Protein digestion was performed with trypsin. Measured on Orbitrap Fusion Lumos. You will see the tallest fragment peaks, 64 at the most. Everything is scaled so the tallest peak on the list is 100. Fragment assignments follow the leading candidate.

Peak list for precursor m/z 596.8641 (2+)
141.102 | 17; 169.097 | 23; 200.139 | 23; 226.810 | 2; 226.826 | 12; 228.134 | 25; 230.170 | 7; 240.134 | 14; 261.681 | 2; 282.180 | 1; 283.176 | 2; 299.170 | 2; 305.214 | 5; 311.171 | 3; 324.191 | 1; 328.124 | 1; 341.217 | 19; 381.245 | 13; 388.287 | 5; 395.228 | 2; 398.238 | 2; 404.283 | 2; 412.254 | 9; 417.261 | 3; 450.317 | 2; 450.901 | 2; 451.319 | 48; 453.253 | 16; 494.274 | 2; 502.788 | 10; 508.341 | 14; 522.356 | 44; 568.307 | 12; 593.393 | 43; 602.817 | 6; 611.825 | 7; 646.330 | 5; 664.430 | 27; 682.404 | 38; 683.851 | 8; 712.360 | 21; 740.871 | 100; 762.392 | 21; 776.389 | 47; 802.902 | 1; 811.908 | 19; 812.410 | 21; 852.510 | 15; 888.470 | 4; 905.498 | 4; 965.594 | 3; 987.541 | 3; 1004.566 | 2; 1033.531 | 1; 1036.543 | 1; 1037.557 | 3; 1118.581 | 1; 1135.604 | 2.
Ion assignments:
m/z 200.139: a2
m/z 228.134: b2
m/z 305.214: intact tag
m/z 324.191: b3-NH3
m/z 341.217: b3
m/z 395.228: b4-NH3
m/z 412.254: b4
m/z 451.319: y1
m/z 508.341: y2
m/z 682.404: y4
m/z 852.510: y6
m/z 965.594: y7
Candidate: NIIAVSSGK(tmtpro) (0.99)
PTMs: a TMTpro tag on K9 | Calculated monoisotopic mass: 1191.7148 Da | Bond coverage: 6 of 8 | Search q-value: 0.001